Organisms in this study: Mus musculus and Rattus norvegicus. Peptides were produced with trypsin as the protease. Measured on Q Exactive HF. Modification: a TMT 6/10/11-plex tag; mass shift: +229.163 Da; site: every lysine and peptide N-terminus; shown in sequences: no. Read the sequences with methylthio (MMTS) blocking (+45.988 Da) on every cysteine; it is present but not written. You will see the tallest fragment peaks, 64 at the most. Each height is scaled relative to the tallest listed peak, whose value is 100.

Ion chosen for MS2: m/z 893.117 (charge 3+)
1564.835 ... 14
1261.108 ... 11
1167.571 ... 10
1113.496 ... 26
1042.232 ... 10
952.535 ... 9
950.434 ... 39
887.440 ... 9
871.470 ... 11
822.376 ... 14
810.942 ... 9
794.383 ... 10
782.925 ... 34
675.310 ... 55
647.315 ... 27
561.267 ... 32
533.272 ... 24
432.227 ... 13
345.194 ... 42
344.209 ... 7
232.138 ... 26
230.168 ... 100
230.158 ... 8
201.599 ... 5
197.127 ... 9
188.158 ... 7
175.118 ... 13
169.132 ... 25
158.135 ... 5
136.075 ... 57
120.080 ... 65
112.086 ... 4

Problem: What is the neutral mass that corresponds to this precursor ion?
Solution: The calculation (m/z − 1.00728) × 3 returns 2676.329 Da.

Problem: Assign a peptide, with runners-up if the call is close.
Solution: DSENFQYPVESSLAYKEGR
Match confidence: 99%

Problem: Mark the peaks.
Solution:
- intact tag, 230.168
- imm F, 120.080
- imm Y, 136.075
- b4, 675.310
- b1, 345.194
- b6, 950.434
- y12++, 782.925
- b3, 561.267
- a4, 647.315
- b7, 1113.496
- y2, 232.138
- int PV-CO, 169.132
- a3, 533.272
- b5, 822.376
- y12, 1564.835
- b2, 432.227
- y1, 175.118
- a5, 794.383
- precursor-NH3+++, 887.440
- y6, 952.535
- int PV, 197.127
- imm R-NH3, 112.086

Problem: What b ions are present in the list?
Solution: b1, b2, b3, b4, b5, b6 and b7.